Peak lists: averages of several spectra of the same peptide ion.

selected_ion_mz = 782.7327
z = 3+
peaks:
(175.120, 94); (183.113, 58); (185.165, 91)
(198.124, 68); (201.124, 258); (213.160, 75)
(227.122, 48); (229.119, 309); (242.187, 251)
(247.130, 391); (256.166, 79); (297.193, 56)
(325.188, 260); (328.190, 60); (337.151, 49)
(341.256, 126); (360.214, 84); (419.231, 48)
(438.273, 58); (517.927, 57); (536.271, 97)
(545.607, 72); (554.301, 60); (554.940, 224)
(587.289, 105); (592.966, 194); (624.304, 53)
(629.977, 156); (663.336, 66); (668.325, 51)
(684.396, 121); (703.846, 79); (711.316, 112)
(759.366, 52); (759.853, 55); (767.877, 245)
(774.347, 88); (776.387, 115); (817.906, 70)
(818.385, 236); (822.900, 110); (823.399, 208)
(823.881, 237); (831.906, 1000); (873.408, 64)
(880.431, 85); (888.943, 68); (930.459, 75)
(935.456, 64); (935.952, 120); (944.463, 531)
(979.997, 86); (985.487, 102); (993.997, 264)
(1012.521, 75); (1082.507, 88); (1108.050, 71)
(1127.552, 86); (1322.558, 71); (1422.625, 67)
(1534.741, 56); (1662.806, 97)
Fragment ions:
mz,ion
247.130,y2
360.214,y3
684.396,y6
242.187,b2
341.256,b3
1012.521,b9
1127.552,b10
668.325,b12++
703.846,b13++
1534.741,b14
767.877,b14++
1662.806,b15
831.906,b15++
880.431,b16++
944.463,b17++
993.997,b18++
1108.050,b20++
229.119,y2-H2O
759.366,b14-NH3++
822.900,b15-H2O++
823.399,b15-NH3++
935.456,b17-H2O++
935.952,b17-NH3++
985.487,b18-NH3++
185.165,int VL-CO
213.160,int VL
325.188,int PQV
328.190,int VLD
438.273,int PQVL
Interpretation: LKVYAGNEHN[Deamidated]HAAQQPQVLDI (good); or LKVYAGN[Deamidated]EHNHAAQQPQVLDI (speculative)
Positional isomers that this scan does not fully resolve.
Formula: C103H160N30O33
Theoretical neutral mass: 2345.1764 Da
Bond coverage: 13 of 20
Residues the ladder does not order: L1-K2, Y4-H9, H11-A12

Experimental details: The biological source of the sample is Escherichia coli. The fragmentation method was HCD.